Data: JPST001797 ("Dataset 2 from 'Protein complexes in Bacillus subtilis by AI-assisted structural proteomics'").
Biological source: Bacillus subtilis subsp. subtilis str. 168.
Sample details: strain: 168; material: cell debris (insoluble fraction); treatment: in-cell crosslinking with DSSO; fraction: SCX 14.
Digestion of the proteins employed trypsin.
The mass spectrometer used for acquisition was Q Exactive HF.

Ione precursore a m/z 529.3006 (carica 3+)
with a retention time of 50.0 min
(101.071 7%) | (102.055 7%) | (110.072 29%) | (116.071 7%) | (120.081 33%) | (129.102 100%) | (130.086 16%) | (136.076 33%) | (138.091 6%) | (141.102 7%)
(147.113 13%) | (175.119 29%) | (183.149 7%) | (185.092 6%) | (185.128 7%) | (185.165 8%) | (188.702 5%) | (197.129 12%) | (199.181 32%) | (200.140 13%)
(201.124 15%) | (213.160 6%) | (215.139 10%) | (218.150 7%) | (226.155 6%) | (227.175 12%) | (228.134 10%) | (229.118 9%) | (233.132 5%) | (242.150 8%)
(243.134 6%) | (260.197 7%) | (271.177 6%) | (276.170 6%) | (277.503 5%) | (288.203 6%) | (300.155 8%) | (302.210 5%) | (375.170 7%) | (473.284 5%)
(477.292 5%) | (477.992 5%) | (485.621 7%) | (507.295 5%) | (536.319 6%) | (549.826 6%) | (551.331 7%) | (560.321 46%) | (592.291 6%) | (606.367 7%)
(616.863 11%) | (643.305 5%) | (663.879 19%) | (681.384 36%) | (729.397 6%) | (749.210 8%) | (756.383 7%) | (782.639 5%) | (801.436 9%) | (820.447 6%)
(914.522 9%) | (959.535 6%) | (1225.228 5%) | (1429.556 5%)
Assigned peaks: 175.119: y1 +R | 288.203: y2 +I | 536.319: y4 +TF | 801.436: y6 +HQ | 914.522: y7 +L | 549.826: y9²⁺ +AI | 606.367: y10²⁺ +L | 663.879: y11²⁺ +D | 485.621: y12³⁺ +K | 375.170: b3 +MKD | 271.177: y2-NH3 | 300.155: int(DLA) | 101.071: imm Q | 110.072: imm H | 120.081: imm F
Peptide: MKDLAILHQTFIR
Reliability: 0.98
Runners-up: nothing close
Modifications: none
Elemental formula: C72H120N20O18S
Monoisotopic mass: 1584.8810 Da
Error: -0.7 ppm
Source protein: Uncharacterized HTH-type transcriptional regulator YobV (yobV, O34920)
Residues: 200-212
Organism: Bacillus subtilis
Observed mass: 1584.880 Da
Order not shown by the fragments: A5-I6, H8-Q9, T10-F11